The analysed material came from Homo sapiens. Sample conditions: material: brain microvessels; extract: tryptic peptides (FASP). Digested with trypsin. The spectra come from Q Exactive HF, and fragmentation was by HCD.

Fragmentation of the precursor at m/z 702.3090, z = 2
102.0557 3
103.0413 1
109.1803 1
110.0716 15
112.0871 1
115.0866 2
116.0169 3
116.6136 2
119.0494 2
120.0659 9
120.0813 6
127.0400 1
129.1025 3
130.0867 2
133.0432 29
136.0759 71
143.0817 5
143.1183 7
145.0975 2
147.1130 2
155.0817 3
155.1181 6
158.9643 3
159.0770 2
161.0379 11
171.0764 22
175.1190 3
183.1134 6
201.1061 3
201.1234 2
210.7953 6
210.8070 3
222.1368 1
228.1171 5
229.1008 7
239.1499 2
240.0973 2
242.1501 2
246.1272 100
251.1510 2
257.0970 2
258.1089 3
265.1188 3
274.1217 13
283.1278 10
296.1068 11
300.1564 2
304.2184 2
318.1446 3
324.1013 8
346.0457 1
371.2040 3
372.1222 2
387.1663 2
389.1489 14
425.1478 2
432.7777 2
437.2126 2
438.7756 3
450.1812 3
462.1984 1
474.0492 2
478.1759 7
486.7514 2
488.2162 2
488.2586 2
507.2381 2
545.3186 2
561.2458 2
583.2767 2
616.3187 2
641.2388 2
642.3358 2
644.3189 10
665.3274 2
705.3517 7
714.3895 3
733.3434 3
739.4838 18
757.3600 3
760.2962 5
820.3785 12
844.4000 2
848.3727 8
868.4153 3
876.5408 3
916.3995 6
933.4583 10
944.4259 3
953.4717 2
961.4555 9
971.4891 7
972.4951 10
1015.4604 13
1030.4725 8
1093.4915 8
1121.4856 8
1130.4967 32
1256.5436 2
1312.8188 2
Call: C(+57.02)IDVRPGYC(+57.02)YT [0.99]
Theoretical neutral mass: 1402.6010 Da
Cleavages seen: 7 of 10
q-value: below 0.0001
Source protein: Fibrillin-1 (FBN1, P35555)
Taxon: Homo sapiens
Explained peaks: y1-H2O at 102.06, imm R-NH3 at 112.09, y1 at 120.07, a1 at 133.04, imm Y at 136.08, internal-PG at 155.08, a2 at 246.13, y2-H2O at 265.12, b2 at 274.12, y2 at 283.13, internal-YC(+57.02)-CO at 296.11, internal-PGY at 318.14, internal-YC(+57.02) at 324.10, internal-DVR at 371.20, b3 at 389.15, y3-H2O at 425.15, internal-PGYC(+57.02) at 478.18, b4 at 488.22, b9^2 at 561.25, a5 at 616.32, internal-PGYC(+57.02)Y at 641.24, b5 at 644.32, y6 at 760.30, y7 at 916.40, a8 at 933.46, b8-NH3 at 944.43, b8 at 961.46, y8 at 1015.46, a9 at 1093.49, b9 at 1121.49, y9 at 1130.50